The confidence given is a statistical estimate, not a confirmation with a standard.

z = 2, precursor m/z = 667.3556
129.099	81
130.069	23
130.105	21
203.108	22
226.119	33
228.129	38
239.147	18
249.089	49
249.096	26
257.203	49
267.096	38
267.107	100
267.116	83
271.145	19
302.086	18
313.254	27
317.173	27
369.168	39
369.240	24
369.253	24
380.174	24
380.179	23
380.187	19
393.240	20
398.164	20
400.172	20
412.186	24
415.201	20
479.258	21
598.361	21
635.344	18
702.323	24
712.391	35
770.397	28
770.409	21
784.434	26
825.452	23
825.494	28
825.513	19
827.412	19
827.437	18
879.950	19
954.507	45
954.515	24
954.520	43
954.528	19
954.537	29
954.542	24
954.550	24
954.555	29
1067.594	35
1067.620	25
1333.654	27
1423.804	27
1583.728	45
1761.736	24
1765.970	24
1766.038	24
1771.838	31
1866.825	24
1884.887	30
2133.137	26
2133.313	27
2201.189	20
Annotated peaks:
| m/z | ion |
|---|---|
| 267.10 | y2 +M(ox)T |
| 380.19 | y3 +I |
| 598.36 | b6 |
| 712.39 | b7 +N |
| 825.49 | b8 +L |
| 954.53 | b9 +E |
| 1067.62 | b10 +I |
| 203.11 | y2-CH4SO |
| 249.09 | y2-H2O |
Best candidate: IAVDKANLEIM(ox)T
Match confidence: 90%
Elemental formula: C57H100N14O20S
Error: +0.6 ppm
Protein: HLA class II histocompatibility antigen, DR alpha chain (HLA-DRA, P01903)
Position in protein: 88-99
Residues the ladder does not order: I1-A6, M11-T12

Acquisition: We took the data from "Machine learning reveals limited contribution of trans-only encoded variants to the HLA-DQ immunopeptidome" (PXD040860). The sample is from Homo sapiens. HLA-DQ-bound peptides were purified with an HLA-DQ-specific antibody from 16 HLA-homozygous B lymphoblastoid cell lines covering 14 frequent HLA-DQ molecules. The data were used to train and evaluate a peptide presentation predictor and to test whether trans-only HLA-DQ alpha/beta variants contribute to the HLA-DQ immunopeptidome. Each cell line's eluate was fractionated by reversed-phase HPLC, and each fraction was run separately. Sample details: run type: fraction series; strain: IHW09031; material: HLA-homozygous B lymphoblastoid cells; medium: RPMI with 15% fetal bovine serum and sodium pyruvate; extract: HLA-DQ-bound peptides (SPVL3 antibody affinity eluate); fraction: RP-HPLC fraction 21. Proteolytic digestion was not part of the sample preparation. MS instrument: TripleTOF 5600.